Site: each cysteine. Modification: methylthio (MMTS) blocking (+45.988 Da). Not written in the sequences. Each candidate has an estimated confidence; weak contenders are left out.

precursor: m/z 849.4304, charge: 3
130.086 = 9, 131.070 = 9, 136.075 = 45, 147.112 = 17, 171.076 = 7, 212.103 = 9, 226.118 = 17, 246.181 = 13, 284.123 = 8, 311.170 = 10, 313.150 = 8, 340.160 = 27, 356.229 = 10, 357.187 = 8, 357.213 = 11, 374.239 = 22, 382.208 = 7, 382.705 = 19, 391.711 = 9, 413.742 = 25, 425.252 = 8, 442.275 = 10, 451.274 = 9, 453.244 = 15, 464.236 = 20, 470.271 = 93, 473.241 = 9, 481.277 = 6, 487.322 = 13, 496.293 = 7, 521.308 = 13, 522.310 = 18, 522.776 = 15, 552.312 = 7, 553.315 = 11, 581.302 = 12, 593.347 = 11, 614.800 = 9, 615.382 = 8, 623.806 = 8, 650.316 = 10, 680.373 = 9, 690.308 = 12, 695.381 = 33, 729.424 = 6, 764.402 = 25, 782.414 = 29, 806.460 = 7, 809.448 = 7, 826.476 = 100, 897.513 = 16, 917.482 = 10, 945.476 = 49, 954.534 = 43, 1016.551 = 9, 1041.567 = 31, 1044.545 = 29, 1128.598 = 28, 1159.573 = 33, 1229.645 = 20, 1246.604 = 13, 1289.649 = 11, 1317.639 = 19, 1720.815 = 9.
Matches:
#1 REALPQSYVDSATSSGAPNQIQVK - firm, 99%
Modified residues: none
Calculated mass: 2545.2772 Da
Error: -3.1 ppm
Backbone bonds with an ion: 20 of 23
Stretches of unproven order: R1-A3, P5-Q6
Peak annotations: 130.086 y(1)-NH3, 136.075 imm(Y), 147.112 y(1), 212.103 internal-PN, 226.118 internal-PQ, 246.181 y(2), 313.150 internal-PQS, 340.160 b(3)-NH3, 356.229 y(3)-H2O, 357.187 b(3), 357.213 y(3)-NH3, 374.239 y(3), 382.705 b(7)-H2O(2+), 391.711 b(7)(2+), 413.742 y(7)(2+), 442.275 a(4), 453.244 b(4)-NH3, 464.236 b(8)-H2O(2+), 470.271 b(4), 473.241 b(8)(2+), 487.322 y(4), 522.776 b(9)(2+), 581.302 internal-PNQIQ, 614.800 b(11)-H2O(2+), 615.382 y(5), 623.806 b(11)(2+), 650.316 b(12)-H2O(2+), 680.373 internal-PNQIQV, 690.308 internal-PQSYVD, 695.381 b(6), 729.424 y(6), 764.402 b(7)-H2O, 782.414 b(7), 809.448 y(7)-NH3, 826.476 y(7), 897.513 y(8), 917.482 a(8), 945.476 b(8), 954.534 y(9), 1016.551 a(9), 1041.567 y(10), 1044.545 b(9), 1128.598 y(11), 1159.573 b(10), 1229.645 y(12), 1246.604 b(11), 1289.649 a(12), 1317.639 b(12), 1720.815 b(17)

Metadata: Sample origin: Marchantia polymorpha. Enzyme: trypsin. Fragmentation was carried out by HCD, with Orbitrap Exploris 480 as the instrument.